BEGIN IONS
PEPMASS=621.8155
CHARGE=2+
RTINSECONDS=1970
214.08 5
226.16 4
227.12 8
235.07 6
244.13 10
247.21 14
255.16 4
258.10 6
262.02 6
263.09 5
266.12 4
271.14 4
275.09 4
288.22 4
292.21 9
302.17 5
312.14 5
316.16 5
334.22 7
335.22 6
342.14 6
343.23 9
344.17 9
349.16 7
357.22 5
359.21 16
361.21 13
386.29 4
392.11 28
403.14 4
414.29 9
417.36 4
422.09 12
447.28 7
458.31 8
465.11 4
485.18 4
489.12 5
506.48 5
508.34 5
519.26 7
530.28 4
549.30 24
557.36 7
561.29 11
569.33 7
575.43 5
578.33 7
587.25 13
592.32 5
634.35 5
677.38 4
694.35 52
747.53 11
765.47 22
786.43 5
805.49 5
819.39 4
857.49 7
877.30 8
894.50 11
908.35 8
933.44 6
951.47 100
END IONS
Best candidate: YKGEAPASYTR, probability 0.99
Modifications: none | Monoisotopic mass: 1241.6041 Da | Precursor mass error: +10.0 ppm | Explained intensity: 42% | Bonds covered: 5 of 10 | Order taken from the database: Y1-K2, P6-A7, S8-R11
Peak annotations: 694.35 is y6, 765.47 is y7, 894.50 is y8, 951.47 is y9, 292.21 is b2, 349.16 is b3, 549.30 is b5, 359.21 is b7++, 508.34 is y4-H2O, 677.38 is y6-NH3, 933.44 is y9-H2O, 786.43 is b8-H2O

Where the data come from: Sample from Leishmania donovani. Experimental condition: strain: HU3; material: promastigote cells; time: mid-logarithmic growth phase; medium: RPMI with 10% fetal bovine serum and hemin. The protein sample was treated with trypsin for digestion. Note that the instrument was LTQ Orbitrap Velos. Expect fragment mass errors of up to 0.5 m/z.